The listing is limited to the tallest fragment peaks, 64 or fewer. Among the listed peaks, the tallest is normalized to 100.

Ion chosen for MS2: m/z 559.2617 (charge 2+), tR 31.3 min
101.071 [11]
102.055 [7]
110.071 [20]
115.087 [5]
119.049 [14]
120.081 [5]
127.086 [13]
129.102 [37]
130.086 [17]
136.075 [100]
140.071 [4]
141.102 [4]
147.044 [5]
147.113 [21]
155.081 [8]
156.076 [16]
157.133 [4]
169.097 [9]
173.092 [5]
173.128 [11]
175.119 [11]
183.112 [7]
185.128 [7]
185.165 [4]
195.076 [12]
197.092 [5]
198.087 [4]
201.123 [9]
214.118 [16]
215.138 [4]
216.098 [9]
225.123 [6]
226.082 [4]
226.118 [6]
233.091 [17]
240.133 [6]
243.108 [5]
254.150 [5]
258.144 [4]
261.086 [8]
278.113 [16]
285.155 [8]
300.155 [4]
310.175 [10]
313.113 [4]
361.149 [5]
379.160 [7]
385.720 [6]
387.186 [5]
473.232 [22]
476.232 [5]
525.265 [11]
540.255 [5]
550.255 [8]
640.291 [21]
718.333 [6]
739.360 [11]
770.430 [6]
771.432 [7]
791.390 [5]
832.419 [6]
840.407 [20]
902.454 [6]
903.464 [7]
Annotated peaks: [(147.113, "y1"), (310.175, "y2"), (525.265, "y4"), (640.291, "y5"), (739.360, "y6"), (840.407, "y7"), (278.113, "b2"), (379.160, "b3"), (129.102, "y1-H2O"), (130.086, "y1-NH3"), (261.086, "b2-NH3"), (361.149, "b3-H2O"), (550.255, "p-H2O^2"), (101.071, "imm Q"), (136.075, "imm Y")]
Potential peptides: {"YNTVDSQYK": "99%"}
Modified residues: none
Elemental formula: C49H72N12O18
Calculated monoisotopic mass: 1116.5088 Da
Error: +0.1 ppm
Share of listed intensity explained: 45%
Bond coverage: 6 of 8
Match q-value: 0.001
From protein: BMA-PRP-21, isoform a (bma-prp-21, A0A0J9Y816)
Position in protein: 422-430
Taxon: Brugia malayi
Neutral mass: 1116.509 Da
Order taken from the database: Y1-N2, S6-Q7

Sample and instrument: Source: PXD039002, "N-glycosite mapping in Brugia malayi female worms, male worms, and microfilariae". The sample is from Brugia malayi. The sample: material: microfilariae; time: microfilariae; treatment: PNGase F deglycosylation in 18O water; extract: total tryptic peptides (no enrichment). Cleaved with trypsin. Mass spectrometer Q Exactive, fragmentation HCD.